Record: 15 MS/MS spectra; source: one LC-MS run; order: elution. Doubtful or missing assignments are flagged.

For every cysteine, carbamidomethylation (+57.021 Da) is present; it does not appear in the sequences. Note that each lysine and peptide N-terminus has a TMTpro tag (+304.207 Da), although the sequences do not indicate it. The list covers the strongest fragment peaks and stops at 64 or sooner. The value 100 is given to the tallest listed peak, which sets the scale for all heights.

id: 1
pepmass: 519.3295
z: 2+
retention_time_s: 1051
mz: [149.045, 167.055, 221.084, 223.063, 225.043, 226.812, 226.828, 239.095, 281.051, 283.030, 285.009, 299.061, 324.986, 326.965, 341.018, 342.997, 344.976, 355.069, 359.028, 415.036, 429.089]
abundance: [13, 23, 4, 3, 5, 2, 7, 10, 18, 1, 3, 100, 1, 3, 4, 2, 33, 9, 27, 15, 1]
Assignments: none
Sequences that fit: unassigned

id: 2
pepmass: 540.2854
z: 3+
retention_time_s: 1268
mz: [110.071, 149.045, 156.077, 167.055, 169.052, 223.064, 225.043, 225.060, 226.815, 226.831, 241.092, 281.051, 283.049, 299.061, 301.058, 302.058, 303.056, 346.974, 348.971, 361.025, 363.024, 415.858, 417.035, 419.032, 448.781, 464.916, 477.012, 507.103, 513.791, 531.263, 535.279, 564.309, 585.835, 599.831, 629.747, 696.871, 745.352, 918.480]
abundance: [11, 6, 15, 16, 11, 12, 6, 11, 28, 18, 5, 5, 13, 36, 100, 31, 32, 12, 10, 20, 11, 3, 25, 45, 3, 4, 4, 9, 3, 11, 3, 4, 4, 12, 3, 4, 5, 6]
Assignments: none
Sequences that fit: none found

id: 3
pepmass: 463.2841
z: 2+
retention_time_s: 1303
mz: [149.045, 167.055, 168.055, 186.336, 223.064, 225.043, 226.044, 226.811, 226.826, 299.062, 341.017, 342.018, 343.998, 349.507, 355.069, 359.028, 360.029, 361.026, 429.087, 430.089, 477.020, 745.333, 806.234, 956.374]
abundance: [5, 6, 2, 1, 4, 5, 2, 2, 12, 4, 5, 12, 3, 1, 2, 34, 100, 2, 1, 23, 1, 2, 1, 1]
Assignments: none
Sequences that fit: unassigned

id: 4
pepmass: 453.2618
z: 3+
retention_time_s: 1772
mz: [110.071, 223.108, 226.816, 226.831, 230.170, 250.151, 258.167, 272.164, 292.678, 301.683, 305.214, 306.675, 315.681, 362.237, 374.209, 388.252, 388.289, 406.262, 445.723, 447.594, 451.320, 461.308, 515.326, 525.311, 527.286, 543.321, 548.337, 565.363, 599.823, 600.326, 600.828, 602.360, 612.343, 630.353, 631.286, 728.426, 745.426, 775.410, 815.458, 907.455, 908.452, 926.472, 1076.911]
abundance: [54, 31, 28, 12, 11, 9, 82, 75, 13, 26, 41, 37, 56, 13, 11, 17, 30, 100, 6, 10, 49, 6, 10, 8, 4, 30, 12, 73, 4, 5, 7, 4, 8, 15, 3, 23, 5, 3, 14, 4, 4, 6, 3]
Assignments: 451.320 y1 +K, 565.363 y3 +GG, 728.426 y4 +Y, 362.237 b1 +G, 630.353 b5, 907.455 b8 +YGG, 548.337 y3-NH3, 612.343 b5-H2O, 775.410 b6-H2O, 602.360 a5, 305.214 whole tag
Sequences that fit:
* GGPGGYGGK, favoured, 70%

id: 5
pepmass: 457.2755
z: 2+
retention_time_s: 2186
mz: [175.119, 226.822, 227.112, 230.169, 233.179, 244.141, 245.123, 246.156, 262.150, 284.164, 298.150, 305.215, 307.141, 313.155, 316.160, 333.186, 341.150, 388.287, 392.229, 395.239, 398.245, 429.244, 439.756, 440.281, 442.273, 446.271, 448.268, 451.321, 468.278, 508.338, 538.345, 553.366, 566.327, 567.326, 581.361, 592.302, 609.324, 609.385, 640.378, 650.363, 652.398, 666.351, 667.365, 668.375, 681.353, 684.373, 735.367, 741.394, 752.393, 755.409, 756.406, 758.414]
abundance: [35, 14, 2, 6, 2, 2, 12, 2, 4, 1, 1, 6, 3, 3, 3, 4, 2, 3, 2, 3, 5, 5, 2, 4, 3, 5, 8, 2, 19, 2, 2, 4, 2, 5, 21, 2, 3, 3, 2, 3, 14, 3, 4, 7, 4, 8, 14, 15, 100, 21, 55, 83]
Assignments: none
Sequences that fit: unknown

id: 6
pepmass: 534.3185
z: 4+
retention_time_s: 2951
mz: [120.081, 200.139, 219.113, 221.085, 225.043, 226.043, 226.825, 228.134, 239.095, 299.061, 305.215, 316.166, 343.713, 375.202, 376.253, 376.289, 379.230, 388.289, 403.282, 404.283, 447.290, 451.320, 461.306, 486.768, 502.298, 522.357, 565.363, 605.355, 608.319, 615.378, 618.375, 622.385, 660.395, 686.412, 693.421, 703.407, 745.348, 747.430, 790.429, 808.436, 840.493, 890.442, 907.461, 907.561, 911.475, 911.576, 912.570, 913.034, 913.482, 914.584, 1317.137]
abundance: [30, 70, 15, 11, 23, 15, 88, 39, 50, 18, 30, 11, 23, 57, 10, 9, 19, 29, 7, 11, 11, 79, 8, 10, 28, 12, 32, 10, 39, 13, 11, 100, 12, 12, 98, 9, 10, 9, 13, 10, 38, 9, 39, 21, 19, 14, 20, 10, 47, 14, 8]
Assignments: none
Sequences that fit: no confident match

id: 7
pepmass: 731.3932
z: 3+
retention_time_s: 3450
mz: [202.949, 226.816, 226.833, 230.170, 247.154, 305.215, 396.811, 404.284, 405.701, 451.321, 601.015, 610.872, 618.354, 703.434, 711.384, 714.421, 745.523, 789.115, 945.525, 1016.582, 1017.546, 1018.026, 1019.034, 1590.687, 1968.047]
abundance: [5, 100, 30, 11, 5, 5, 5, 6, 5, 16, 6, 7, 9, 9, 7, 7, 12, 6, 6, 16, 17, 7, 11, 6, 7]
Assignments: none
Sequences that fit: no confident match

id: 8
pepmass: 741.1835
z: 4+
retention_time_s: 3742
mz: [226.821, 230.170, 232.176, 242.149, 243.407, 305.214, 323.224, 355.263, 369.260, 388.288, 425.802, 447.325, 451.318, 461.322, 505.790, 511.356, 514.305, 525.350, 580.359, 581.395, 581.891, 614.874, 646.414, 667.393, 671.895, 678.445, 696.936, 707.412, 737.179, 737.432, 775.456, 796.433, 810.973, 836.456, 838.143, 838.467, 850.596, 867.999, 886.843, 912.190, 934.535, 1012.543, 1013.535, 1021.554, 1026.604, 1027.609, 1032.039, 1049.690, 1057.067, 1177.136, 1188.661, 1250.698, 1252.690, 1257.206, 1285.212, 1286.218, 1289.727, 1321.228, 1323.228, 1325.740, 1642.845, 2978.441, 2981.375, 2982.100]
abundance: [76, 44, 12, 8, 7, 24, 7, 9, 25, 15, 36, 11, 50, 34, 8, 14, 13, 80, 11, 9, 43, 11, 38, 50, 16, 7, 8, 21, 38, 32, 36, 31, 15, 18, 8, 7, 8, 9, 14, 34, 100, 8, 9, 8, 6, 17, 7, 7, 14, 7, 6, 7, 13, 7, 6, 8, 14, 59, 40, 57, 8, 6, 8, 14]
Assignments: none
Sequences that fit: none found

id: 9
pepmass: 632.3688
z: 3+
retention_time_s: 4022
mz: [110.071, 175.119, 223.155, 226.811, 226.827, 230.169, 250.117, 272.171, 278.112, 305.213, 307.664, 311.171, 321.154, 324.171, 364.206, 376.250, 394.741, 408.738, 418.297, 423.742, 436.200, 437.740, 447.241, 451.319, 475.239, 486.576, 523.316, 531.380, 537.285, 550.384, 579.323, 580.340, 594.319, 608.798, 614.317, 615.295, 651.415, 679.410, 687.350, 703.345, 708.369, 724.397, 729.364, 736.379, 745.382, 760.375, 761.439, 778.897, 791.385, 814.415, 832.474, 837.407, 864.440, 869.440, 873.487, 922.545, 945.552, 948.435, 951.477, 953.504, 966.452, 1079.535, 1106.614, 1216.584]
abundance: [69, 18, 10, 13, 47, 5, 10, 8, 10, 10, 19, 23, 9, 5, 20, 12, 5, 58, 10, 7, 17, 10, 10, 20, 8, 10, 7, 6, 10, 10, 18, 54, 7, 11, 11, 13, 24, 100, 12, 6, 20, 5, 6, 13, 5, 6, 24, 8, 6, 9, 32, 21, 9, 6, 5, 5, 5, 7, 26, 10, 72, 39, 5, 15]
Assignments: none
Sequences that fit: unassigned
Several fragments fit a peptide of similar m/z: AFGVHIEEEGLAYR [z=3] - 175.119 y1, 523.316 b2, 579.323 y5, 580.340 b3, 679.410 b4, 708.369 y6, 837.407 y7, 966.452 y8, 1079.535 y9

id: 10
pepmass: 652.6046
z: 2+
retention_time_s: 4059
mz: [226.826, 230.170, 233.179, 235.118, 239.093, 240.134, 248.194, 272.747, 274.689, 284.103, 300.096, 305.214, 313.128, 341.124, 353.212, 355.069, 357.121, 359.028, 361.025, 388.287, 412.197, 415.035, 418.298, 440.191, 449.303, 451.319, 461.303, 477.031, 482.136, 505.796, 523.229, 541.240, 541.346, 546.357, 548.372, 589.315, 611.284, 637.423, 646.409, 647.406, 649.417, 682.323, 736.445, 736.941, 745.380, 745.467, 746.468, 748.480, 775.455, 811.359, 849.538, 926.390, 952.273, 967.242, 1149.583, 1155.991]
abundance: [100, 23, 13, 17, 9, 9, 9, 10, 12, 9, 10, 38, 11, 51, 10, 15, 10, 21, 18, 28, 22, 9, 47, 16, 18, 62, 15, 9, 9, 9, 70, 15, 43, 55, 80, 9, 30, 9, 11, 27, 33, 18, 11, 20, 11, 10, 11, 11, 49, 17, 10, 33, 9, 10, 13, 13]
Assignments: none
Sequences that fit: unknown

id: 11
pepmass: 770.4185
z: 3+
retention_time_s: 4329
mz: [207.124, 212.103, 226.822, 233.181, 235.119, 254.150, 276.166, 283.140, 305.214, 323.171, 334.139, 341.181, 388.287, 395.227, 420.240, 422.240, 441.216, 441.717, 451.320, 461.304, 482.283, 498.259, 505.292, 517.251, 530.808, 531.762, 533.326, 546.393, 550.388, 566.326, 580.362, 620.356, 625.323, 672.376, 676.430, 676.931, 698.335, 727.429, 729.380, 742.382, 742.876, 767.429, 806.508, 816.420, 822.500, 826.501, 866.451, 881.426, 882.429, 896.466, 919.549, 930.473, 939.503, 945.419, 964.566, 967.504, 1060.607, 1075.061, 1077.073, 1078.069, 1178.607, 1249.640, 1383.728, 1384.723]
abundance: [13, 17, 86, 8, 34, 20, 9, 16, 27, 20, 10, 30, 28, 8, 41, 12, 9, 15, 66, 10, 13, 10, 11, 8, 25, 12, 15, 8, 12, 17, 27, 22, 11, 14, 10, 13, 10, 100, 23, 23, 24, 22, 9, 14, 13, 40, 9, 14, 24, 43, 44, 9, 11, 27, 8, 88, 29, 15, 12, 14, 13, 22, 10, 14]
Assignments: none
Sequences that fit: unassigned

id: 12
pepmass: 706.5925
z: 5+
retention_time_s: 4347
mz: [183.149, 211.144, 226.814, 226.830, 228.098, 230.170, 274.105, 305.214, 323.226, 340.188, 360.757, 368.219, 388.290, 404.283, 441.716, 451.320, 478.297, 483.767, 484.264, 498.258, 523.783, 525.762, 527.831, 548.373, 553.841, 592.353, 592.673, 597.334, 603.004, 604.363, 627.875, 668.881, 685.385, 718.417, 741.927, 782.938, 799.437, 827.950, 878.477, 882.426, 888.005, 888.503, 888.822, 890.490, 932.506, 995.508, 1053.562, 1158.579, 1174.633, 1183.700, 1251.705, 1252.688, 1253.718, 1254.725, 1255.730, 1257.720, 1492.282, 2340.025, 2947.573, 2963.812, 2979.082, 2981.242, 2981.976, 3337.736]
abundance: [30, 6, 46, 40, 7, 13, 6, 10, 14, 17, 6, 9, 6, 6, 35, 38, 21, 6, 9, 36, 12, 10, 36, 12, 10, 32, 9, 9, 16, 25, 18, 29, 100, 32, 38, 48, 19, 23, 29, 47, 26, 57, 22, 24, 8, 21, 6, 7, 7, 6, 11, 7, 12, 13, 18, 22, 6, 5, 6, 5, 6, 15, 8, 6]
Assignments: none
Sequences that fit: none found

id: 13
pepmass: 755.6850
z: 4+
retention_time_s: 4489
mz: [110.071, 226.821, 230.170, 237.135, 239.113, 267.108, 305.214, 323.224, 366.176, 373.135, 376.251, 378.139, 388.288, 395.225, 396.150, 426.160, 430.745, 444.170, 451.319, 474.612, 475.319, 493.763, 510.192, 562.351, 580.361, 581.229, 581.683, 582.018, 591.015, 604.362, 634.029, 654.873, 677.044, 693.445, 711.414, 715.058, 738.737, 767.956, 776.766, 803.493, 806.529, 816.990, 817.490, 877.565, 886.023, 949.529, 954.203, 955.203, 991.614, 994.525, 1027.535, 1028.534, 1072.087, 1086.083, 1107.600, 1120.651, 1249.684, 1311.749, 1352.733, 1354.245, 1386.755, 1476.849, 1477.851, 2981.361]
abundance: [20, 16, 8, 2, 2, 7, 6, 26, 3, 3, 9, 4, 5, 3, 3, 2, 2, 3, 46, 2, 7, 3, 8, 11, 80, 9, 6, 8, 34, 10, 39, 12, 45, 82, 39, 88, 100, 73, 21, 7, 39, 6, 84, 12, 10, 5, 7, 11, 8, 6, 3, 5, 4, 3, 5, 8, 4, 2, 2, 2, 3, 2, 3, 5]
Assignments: none
Sequences that fit: unidentified

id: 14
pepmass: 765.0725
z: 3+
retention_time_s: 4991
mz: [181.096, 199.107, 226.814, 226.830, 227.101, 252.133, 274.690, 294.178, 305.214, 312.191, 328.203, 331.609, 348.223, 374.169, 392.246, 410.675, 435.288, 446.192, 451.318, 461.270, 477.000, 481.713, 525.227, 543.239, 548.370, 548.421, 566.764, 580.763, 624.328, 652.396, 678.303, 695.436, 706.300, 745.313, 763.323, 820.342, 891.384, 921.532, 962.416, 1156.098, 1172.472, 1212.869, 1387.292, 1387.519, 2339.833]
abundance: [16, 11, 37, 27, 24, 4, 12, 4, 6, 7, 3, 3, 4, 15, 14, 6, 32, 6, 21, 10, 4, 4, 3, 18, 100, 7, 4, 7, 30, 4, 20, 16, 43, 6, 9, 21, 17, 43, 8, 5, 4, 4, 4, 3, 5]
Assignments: none
Sequences that fit: unassigned

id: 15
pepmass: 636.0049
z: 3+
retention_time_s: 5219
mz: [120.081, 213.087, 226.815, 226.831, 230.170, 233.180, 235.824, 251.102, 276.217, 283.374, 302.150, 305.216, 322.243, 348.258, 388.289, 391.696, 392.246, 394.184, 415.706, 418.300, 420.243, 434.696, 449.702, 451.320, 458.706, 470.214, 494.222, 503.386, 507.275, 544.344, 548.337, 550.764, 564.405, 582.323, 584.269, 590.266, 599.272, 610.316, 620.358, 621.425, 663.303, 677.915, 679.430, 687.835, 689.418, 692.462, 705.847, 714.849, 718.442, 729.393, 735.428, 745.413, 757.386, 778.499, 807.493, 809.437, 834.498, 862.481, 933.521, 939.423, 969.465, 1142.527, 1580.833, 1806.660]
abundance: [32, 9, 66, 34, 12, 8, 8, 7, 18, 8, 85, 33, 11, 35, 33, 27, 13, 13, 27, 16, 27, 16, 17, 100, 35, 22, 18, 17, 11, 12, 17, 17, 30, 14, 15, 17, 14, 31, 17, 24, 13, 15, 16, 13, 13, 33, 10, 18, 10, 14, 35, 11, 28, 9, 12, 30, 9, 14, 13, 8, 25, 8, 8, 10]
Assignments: none
Sequences that fit: no peptide assigned

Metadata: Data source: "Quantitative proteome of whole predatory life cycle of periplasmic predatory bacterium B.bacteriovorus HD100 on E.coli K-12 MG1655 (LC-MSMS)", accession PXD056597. Organism(s): Bdellovibrio bacteriovorus HD100. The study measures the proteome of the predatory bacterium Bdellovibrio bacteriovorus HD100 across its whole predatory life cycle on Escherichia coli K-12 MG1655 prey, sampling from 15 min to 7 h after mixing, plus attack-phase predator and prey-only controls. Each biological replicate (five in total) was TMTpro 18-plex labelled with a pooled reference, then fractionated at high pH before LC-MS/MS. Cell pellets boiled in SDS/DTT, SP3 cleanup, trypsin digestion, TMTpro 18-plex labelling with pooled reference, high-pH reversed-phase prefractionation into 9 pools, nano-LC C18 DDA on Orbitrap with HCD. The sample: strain: HD100 and K-12 MG1655; material: cell pellet; genotype: wild type; medium: Ca/HEPES buffer. The digest was prepared with trypsin. The spectra were recorded on Orbitrap Fusion Lumos.